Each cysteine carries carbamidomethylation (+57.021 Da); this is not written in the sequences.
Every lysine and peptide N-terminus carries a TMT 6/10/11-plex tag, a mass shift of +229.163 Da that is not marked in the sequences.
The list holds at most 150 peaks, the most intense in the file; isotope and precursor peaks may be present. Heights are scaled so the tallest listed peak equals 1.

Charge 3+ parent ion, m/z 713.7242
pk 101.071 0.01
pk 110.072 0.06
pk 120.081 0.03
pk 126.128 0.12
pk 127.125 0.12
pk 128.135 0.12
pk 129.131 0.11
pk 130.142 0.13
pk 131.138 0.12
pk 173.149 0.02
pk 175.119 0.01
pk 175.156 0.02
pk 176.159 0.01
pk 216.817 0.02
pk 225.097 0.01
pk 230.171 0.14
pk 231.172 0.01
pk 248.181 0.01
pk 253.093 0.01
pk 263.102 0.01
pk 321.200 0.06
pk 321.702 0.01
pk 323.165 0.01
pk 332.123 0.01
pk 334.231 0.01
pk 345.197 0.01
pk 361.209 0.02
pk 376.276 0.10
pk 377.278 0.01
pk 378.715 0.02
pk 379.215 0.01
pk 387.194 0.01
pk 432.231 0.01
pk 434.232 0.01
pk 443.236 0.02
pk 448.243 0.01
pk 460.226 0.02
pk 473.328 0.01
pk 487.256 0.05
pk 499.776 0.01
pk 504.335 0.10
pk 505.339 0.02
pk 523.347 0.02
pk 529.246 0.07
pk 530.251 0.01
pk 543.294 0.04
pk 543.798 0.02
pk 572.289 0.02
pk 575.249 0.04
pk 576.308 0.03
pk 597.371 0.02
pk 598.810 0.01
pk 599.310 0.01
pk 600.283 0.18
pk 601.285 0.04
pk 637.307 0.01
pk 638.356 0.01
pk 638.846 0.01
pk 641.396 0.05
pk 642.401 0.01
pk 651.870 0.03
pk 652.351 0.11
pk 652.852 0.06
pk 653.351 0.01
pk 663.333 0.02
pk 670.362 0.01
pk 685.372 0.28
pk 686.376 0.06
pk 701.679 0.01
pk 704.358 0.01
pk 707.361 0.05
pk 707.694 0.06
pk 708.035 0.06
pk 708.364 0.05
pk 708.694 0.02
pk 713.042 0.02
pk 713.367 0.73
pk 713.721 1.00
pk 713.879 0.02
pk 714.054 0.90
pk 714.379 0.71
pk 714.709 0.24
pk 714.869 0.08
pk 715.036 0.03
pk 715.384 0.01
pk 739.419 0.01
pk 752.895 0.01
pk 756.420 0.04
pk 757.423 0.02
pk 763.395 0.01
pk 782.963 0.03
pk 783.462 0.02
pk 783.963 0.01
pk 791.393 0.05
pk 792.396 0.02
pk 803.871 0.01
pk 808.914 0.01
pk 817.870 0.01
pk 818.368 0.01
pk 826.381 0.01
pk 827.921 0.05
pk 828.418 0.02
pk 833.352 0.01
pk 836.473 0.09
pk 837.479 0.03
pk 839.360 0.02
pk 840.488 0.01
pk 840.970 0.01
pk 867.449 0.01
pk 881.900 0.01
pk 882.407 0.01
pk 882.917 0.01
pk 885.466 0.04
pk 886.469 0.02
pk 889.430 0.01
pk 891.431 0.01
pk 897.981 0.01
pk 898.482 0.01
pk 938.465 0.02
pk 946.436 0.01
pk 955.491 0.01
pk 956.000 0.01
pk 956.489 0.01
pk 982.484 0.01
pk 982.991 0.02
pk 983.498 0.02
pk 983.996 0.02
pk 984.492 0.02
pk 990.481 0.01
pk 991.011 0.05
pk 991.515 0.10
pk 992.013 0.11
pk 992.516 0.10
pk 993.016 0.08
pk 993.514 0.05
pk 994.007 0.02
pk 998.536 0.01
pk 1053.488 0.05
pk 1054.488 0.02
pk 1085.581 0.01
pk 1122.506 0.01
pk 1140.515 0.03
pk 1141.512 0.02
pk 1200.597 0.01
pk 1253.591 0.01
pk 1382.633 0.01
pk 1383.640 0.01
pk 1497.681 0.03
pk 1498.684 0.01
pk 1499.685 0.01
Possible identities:
- DDDSGNIKPSEFK - 99%
Mods: only the fixed ones | Calculated mass: 2138.1464 Da | Precursor mass error: +2.0 ppm | Bonds covered: 9 of 12 | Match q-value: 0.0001 | Residues whose order the peaks leave open: S4-N6, S10-E11
Peaks accounted for:
* 120.081 = imm F
* 126.128 = reporter
* 127.125 = reporter
* 128.135 = reporter
* 129.131 = reporter
* 130.142 = reporter
* 131.138 = reporter
* 230.171 = whole tag
* 231.172 = whole tag M+1
* 345.197 = b1
* 361.209 = y4-H2O²⁺
* 376.276 = y1
* 377.278 = y1 M+1
* 432.231 = a2
* 460.226 = b2
* 505.339 = y2-H2O
* 523.347 = y2
* 575.249 = b3
* 597.371 = y6²⁺
* 652.351 = b8²⁺
* 652.852 = b8²⁺ M+1
* 653.351 = b8²⁺ M+2
* 739.419 = y4
* 782.963 = y10²⁺
* 783.462 = y10²⁺ M+1
* 783.963 = y10²⁺ M+2
* 808.914 = b11²⁺
* 833.352 = b6
* 836.473 = y5
* 837.479 = y5 M+1
* 840.488 = y11²⁺
* 897.981 = y12²⁺
* 898.482 = y12²⁺ M+1
* 946.436 = b7
Another precursor seems to contribute: MSQSQFDSLEDHQK (3+, m/z 713.36): b2 448.243, y2 504.335, y3 641.396, b4 663.333, y4 756.420, b5 791.393, y5 885.466, b6 938.465, b7 1053.488, y7 1085.581, b11 1497.681

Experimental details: Derived from Rattus norvegicus. Conditions of this sample: material: adenohypophysis; multiplexed conditions: negative control and GnRH (gonadorelin) treated. Protease: trypsin. Peptides were fragmented with HCD and the spectra were recorded on Q Exactive HF.